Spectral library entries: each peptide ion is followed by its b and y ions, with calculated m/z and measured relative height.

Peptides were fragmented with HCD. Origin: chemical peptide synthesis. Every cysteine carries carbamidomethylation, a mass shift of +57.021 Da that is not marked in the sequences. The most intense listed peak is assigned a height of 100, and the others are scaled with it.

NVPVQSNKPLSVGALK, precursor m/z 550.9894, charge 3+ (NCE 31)
147.113 [8] (y1); 214.119 [17] (b2); 260.197 [6] (y2)
311.171 [1] (b3); 331.234 [2] (y3); 388.255 [7] (y4)
392.750 [6] (y8²⁺); 410.240 [1] (b4); 456.797 [1] (y9²⁺)
487.324 [3] (y5); 513.819 [1] (y10²⁺); 539.306 [1] (b10²⁺)
557.335 [5] (y11²⁺); 574.356 [7] (y6); 621.364 [21] (y12²⁺)
670.898 [13] (y13²⁺); 687.440 [2] (y7); 719.425 [100] (y14²⁺)
784.493 [27] (y8); 912.588 [4] (y9); 1026.631 [4] (y10)
1113.663 [9] (y11); 1241.721 [3] (y12)

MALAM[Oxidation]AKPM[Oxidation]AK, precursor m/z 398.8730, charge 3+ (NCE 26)
147.113 [6] (y1); 203.085 [18] (b2); 218.150 [2] (y2)
316.169 [3] (b3); 387.206 [5] (b4); 404.706 [19] (y7²⁺)
440.225 [52] (y8²⁺); 462.238 [20] (y4); 496.767 [72] (y9²⁺)
532.286 [100] (y10²⁺); 590.333 [6] (y5); 661.370 [13] (y6)
808.406 [7] (y7); 879.443 [8] (y8)

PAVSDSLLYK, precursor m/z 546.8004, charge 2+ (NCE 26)
147.113 [22] (y1); 169.097 [100] (b2); 268.166 [41] (b3)
310.176 [19] (y2); 355.198 [7] (b4); 423.260 [6] (y3)
470.225 [11] (b5); 623.376 [14] (y5); 670.341 [11] (b7)
738.403 [14] (y6); 783.425 [11] (b8); 825.435 [77] (y7)
924.504 [99] (y8); 946.488 [6] (b9); 995.541 [45] (y9)

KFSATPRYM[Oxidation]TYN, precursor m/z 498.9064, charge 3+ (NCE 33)
133.061 [100] (y1); 268.147 [2] (b5²⁺); 276.171 [14] (b2)
296.124 [5] (y2); 363.203 [4] (b3); 394.724 [4] (b7²⁺)
434.240 [14] (b4); 476.256 [14] (b8²⁺); 535.287 [4] (b5)
549.774 [28] (b9²⁺); 600.298 [29] (b10²⁺); 681.829 [4] (b11²⁺)

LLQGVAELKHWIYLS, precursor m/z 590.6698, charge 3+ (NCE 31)
106.050 [29] (y1); 110.071 [3] (imm(H)); 219.134 [44] (y2)
227.175 [100] (b2); 355.234 [16] (b3); 382.197 [19] (y3)
412.255 [4] (b4); 545.324 [3] (b10²⁺); 630.343 [13] (y10²⁺)
638.364 [27] (b11²⁺); 694.906 [10] (b12²⁺); 708.388 [30] (y12²⁺)
772.417 [34] (y13²⁺); 776.438 [19] (b13²⁺); 818.420 [8] (y6)
828.959 [20] (y14²⁺); 946.515 [8] (y7); 1059.599 [9] (y8)
1188.641 [3] (y9); 1259.678 [14] (y10); 1275.721 [3] (b11)
1415.768 [3] (y12)

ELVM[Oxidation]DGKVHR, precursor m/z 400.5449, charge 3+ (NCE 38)
156.593 [4] (y2²⁺); 175.119 [100] (y1); 206.127 [3] (y3²⁺)
243.134 [4] (b2); 270.174 [7] (y4²⁺); 298.685 [50] (y5²⁺)
312.178 [63] (y2); 356.198 [32] (y6²⁺); 411.246 [82] (y3)
429.716 [18] (y7²⁺); 479.250 [4] (y8²⁺); 539.341 [10] (y4)
596.363 [58] (y5); 711.390 [51] (y6); 858.425 [2] (y7)

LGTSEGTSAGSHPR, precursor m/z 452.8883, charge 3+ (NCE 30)
171.113 [41] (b2); 175.119 [8] (y1); 205.119 [5] (y3²⁺)
248.635 [5] (y4²⁺); 272.172 [68] (y2); 277.146 [14] (y5²⁺)
312.664 [14] (y6²⁺); 356.180 [22] (y7²⁺); 406.704 [12] (y8²⁺)
409.231 [11] (y3); 435.215 [59] (y9²⁺); 496.263 [17] (y4)
499.736 [41] (y10²⁺); 543.247 [65] (b12²⁺); 543.252 [65] (y11²⁺)
553.284 [100] (y5); 593.776 [21] (y12²⁺); 622.287 [66] (y13²⁺)
624.321 [49] (y6); 711.353 [68] (y7); 812.401 [17] (y8)
869.422 [51] (y9); 998.465 [10] (y10); 1085.486 [6] (b12)
1085.497 [6] (y11)

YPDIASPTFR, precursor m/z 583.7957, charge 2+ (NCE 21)
175.119 [2] (y1); 261.123 [16] (b2); 322.187 [1] (y2)
376.150 [17] (b3); 453.738 [2] (y8²⁺); 489.234 [25] (b4)
502.264 [100] (y9²⁺); 520.288 [16] (y4); 560.271 [15] (b5)
607.320 [32] (y5); 647.304 [5] (b6); 678.357 [52] (y6)
791.441 [10] (y7); 845.404 [1] (b8); 906.468 [27] (y8)
992.472 [1] (b9); 1003.521 [4] (y9)

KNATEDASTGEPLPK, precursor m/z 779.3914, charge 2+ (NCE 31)
147.113 [11] (y1); 243.145 [15] (b2); 244.166 [100] (y2)
314.182 [44] (b3); 415.230 [14] (b4); 454.302 [44] (y4)
544.273 [15] (b5); 659.299 [19] (b6); 715.344 [10] (y14²⁺)
730.337 [9] (b7); 741.414 [8] (y7); 828.446 [17] (y8)
899.483 [19] (y9); 1014.510 [32] (y10); 1104.480 [26] (b11)
1143.553 [23] (y11); 1244.600 [44] (y12); 1314.617 [33] (b13)
1315.638 [52] (y13)

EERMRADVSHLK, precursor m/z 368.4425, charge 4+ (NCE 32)
147.113 [20] (y1); 199.132 [7] (y3²⁺); 242.648 [2] (y4²⁺)
260.197 [14] (y2); 292.182 [2] (y5²⁺); 296.805 [1] (b7³⁺)
351.671 [4] (b5²⁺); 352.859 [1] (y9³⁺); 387.190 [3] (b6²⁺)
397.256 [6] (y3); 404.524 [1] (b10³⁺); 415.194 [2] (b3)
442.219 [3] (b11³⁺); 444.703 [100] (b7²⁺); 484.288 [7] (y4)
494.237 [7] (b8²⁺); 537.753 [16] (b9²⁺); 606.283 [5] (b10²⁺)
698.383 [1] (y6)

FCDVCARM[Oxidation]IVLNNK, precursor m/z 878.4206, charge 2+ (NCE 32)
147.113 [34] (y1); 261.156 [85] (y2); 308.106 [42] (b2)
375.199 [100] (y3); 423.133 [84] (b3); 488.283 [97] (y4)
528.707 [24] (b8²⁺); 585.249 [25] (b9²⁺); 587.351 [30] (y5)
634.783 [19] (b10²⁺); 667.358 [18] (y11²⁺); 748.346 [12] (b12²⁺)
909.371 [24] (b7); 1056.406 [15] (b8); 1169.490 [29] (b9)
1234.640 [14] (y10); 1268.558 [65] (b10); 1381.642 [55] (b11)
1495.685 [20] (b12)

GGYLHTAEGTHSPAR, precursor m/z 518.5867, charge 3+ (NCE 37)
175.119 [100] (y1); 278.114 [37] (b3); 284.154 [40] (y5²⁺)
343.209 [71] (y3); 363.188 [17] (y7²⁺); 430.241 [93] (y4)
463.228 [19] (y9²⁺); 513.752 [33] (y10²⁺); 528.257 [15] (b5)
567.300 [34] (y5); 582.281 [29] (y11²⁺); 629.304 [27] (b6)
725.369 [29] (y7); 854.411 [16] (y8); 925.449 [31] (y9)
1026.496 [25] (y10)

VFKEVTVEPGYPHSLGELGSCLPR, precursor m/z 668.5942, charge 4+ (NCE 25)
136.589 [1] (y2²⁺); 175.119 [3] (y1); 193.132 [1] (y3²⁺)
247.144 [8] (b2); 272.172 [15] (y2); 273.147 [6] (y4²⁺)
316.663 [8] (y5²⁺); 345.174 [8] (y6²⁺); 352.703 [4] (b6²⁺)
375.239 [1] (b3); 385.256 [12] (y3); 401.716 [9] (y7²⁺)
402.237 [7] (b7²⁺); 466.758 [22] (b8²⁺); 494.748 [1] (y9²⁺)
504.282 [9] (b4); 515.284 [1] (b9²⁺); 545.286 [15] (y4)
551.290 [2] (y10²⁺); 580.623 [70] (y16³⁺); 594.806 [1] (y11²⁺)
603.350 [7] (b5); 623.984 [1] (b17³⁺); 625.327 [2] (b11²⁺)
632.318 [14] (y5); 656.660 [1] (y18³⁺); 663.335 [14] (y12²⁺)
689.340 [36] (y6); 690.342 [17] (y19³⁺); 704.398 [19] (b6)
711.862 [19] (y13²⁺); 793.393 [3] (y14²⁺); 802.424 [6] (y7)
803.466 [18] (b7); 809.078 [3] (y22³⁺); 821.904 [7] (y15²⁺)
870.430 [100] (y16²⁺); 932.509 [14] (b8); 934.952 [5] (y17²⁺)
935.473 [17] (b17²⁺); 984.486 [2] (y18²⁺); 988.488 [4] (y9)
1020.525 [2] (b19²⁺); 1188.604 [2] (y11); 1422.716 [2] (y13)

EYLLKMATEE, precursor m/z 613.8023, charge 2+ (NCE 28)
148.060 [100] (y1); 277.103 [18] (y2); 293.113 [84] (b2)
378.151 [17] (y3); 406.197 [30] (b3); 411.207 [2] (y7²⁺)
449.188 [6] (y4); 467.749 [2] (y8²⁺); 549.281 [1] (y9²⁺)
580.228 [14] (y5); 647.376 [2] (b5); 708.323 [94] (y6)
778.417 [6] (b6); 821.407 [81] (y7); 849.454 [10] (b7)
934.491 [61] (y8); 950.502 [6] (b8); 1079.544 [4] (b9)
1097.555 [3] (y9)